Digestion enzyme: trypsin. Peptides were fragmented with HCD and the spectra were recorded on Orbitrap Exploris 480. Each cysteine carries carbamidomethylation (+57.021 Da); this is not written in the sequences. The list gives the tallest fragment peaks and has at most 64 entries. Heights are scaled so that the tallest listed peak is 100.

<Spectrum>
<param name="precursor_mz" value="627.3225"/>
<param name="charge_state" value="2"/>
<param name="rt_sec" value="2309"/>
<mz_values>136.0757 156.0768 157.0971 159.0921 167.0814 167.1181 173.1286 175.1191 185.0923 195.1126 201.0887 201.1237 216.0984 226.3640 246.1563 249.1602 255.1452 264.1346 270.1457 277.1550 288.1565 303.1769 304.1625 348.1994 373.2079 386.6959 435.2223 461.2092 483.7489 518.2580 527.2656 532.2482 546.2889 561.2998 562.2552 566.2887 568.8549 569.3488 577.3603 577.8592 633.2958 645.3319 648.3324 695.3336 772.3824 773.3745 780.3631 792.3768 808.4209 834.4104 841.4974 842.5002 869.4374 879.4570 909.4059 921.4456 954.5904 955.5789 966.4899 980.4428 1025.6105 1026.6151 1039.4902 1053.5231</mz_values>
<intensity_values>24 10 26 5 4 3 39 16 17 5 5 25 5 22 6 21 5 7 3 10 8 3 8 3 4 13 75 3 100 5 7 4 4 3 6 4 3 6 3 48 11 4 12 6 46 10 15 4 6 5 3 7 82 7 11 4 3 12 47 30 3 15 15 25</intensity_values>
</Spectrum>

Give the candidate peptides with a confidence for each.
1. SLSPPPELEER - firm, 99%

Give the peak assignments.
175.1191	y1+
304.1625	y2+
546.2889	y4+
772.3824	y6+
386.6959	y6++
869.4374	y7+
435.2223	y7++
966.4899	y8+
483.7489	y8++
1053.5231	y9+
527.2656	y9++
201.1237	b2+
288.1565	b3+
518.2580	y9-H2O++
270.1457	b3-H2O+
561.2998	b6-H2O+
173.1286	a2+
157.0971	SP-CO internal
167.0814	SP-H2O internal
167.1181	PP-CO internal
185.0923	SP internal
195.1126	PP internal

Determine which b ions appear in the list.
b2 and b3.